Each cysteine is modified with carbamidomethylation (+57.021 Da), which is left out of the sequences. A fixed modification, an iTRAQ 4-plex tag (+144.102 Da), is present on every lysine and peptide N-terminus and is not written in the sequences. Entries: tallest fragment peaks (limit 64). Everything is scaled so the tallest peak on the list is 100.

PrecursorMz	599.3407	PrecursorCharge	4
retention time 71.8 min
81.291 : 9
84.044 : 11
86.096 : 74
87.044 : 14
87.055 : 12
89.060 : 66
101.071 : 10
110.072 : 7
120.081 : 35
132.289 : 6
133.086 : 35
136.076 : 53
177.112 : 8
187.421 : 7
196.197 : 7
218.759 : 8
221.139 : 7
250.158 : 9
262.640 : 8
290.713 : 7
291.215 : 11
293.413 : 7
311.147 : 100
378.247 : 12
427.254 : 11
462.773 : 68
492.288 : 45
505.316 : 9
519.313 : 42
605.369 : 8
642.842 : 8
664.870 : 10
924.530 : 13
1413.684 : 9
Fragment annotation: 291.215: y1, 378.247: y2, 492.288: y3, 605.369: y4, 427.254: b6²⁺, 924.530: b7, 462.773: b7²⁺, 519.313: b8²⁺, 664.870: b10²⁺, 84.044: imm E-H2O, 86.096: imm L/I, 87.055: imm N, 101.071: imm Q, 120.081: imm F, 136.076: imm Y
ID: RPVVEQALYQFSNLLNSK
How sure: 0.90
Mods: only the fixed ones | Mass error: +1.1 ppm | Share of listed intensity explained: 56% | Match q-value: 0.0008 | Order taken from the database: R1-Q6, Y9-Q10, F11-L14

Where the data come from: Sample conditions: organism: Helicobacter pylori. Proteins were cut into peptides with trypsin.